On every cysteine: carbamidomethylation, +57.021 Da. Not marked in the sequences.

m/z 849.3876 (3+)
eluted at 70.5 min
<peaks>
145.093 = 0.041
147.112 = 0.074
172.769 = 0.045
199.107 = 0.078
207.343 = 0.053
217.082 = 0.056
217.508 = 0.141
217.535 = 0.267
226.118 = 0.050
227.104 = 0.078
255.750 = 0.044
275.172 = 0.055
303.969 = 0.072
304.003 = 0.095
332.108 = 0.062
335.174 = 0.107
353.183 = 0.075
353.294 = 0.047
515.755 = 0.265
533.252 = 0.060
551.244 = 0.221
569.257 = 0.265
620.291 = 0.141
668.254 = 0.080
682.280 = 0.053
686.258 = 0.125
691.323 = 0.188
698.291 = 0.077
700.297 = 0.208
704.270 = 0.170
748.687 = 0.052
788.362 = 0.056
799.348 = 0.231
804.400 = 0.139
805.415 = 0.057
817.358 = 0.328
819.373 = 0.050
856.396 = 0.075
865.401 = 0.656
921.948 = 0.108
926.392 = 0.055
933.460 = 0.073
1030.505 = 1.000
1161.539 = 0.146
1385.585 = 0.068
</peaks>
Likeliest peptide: EATDDTALPGPTSEMPELASEEQK (0.99)
Molecular formula: C105H168N26O45S
Theoretical neutral mass: 2545.1378 Da
Error: +1.3 ppm
Explained intensity: 72%
Bond coverage: 12 of 23
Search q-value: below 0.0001
Protein's organism: Bos taurus
Fragment annotation:
147.112 y1
275.172 y2
533.252 y4
620.291 y5
691.323 y6
804.400 y7
933.460 y8
1030.505 y9
515.755 y9^2+
1161.539 y10
788.362 y14^2+
865.401 y16^2+
921.948 y17^2+
704.270 b7
817.358 b8
1385.585 b14
856.396 y16-H2O^2+
686.258 b7-H2O
799.348 b8-H2O
199.107 int PT
217.082 int TD
227.104 int PE
332.108 int TDD
353.183 int PGPT
569.257 int PGPTSE

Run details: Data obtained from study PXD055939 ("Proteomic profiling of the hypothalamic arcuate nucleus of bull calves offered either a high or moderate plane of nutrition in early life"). The sample was obtained from Bos taurus. Conditions of this sample: material: hypothalamic arcuate nucleus. The enzyme used for digestion was trypsin. Spectra were acquired by HCD fragmentation; the instrument was Q Exactive HF.